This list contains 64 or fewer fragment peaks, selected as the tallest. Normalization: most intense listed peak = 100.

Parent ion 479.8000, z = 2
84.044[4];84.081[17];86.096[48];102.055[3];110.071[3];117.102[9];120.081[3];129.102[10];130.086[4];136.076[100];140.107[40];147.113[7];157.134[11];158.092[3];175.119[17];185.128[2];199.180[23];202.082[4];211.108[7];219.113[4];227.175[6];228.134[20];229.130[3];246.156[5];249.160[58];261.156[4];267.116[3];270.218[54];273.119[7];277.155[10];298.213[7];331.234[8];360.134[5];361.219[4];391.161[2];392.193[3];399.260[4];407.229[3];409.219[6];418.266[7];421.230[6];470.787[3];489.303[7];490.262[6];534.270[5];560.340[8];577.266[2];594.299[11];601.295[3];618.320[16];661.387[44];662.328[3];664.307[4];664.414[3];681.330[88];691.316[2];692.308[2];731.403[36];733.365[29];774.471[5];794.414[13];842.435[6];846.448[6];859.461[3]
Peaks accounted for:
- 84.081: imm(K-NH3)
- 86.096: imm(L/I)
- 129.102: y1-H2O
- 130.086: y1-NH3
- 147.113: y1
- 157.134: a1
- 270.218: a2
- 298.213: b2
- 331.234: y2
- 399.260: b3
- 418.266: y3
- 489.303: y4
- 560.340: y5
- 661.387: y6
- 774.471: y7
Call: K(prop)ITAASK(prop)K
Match confidence: 75%
Not ruled out: other (confidence 25%)
Measured neutral mass: 957.585 Da

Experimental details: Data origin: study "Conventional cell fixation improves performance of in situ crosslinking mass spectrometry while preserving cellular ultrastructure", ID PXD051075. The study's record names Escherichia coli and Homo sapiens. Enzymatic digestion was performed using trypsin. Instrument = Orbitrap Eclipse; fragmentation = HCD.